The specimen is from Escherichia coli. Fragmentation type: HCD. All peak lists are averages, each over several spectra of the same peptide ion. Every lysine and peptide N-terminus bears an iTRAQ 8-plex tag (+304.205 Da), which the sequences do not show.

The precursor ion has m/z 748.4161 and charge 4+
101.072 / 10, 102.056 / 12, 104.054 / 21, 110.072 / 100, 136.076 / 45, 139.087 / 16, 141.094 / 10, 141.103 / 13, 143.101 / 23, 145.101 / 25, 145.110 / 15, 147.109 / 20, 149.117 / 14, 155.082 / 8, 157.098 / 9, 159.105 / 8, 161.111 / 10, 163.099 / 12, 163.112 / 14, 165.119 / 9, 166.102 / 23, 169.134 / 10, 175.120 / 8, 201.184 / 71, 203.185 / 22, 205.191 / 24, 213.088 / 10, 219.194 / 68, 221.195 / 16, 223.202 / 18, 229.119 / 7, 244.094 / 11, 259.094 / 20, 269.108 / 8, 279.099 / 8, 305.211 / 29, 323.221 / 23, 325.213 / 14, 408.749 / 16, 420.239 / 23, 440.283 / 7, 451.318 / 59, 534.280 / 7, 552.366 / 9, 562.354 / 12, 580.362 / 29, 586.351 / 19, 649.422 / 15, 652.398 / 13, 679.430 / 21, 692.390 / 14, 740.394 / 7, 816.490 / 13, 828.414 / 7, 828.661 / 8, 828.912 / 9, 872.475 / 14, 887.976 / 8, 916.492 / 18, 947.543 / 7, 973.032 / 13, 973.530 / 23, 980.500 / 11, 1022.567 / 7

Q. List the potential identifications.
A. DATFKPDYLDGLVMHVEK
Probability correct: 99%

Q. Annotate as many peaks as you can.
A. y1 +K 451.318, y2 +E 580.362, y3 +V 679.430, y4 +H 816.490, y4++ 408.749, b1 +D 420.239, b5++ 586.351, b7++ +PD 692.390, b10++ +YLD 887.976, b11++ +G 916.492, b12++ +L 973.032, b13++ +V 1022.567, y2-H2O 562.354, immonium E 102.056, immonium M 104.054, immonium H 110.072, immonium Y 136.076, whole tag 305.211, b12++ 13C 973.530

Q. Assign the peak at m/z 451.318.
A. m/z 451.318 is assigned as y1, that is, the last residue (K), charge 1+.